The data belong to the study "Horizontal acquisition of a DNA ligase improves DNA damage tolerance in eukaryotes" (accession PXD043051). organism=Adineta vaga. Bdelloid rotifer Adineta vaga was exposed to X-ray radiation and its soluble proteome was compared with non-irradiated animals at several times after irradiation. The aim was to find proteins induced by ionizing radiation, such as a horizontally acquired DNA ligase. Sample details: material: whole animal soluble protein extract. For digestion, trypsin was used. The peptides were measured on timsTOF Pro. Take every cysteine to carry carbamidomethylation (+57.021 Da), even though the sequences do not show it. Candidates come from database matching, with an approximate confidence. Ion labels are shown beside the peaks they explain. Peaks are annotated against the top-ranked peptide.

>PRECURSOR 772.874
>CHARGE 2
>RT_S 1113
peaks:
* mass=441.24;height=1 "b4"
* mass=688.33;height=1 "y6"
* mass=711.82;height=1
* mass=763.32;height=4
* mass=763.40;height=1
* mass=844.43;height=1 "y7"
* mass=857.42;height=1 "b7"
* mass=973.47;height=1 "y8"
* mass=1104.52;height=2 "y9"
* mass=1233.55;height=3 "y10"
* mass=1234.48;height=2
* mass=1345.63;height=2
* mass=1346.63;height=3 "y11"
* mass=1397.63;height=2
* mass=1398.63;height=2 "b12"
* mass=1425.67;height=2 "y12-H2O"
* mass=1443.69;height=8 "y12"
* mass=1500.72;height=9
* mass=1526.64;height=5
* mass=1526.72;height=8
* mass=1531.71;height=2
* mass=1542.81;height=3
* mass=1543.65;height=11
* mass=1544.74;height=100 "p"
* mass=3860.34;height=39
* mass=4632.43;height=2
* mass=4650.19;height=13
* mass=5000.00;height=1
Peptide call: TPIEMERPNESNK [probable, 90%]
Elemental formula: C63H105N19O24S
Backbone bonds with an ion: 8 of 12
Residues the ladder does not order: P8-N12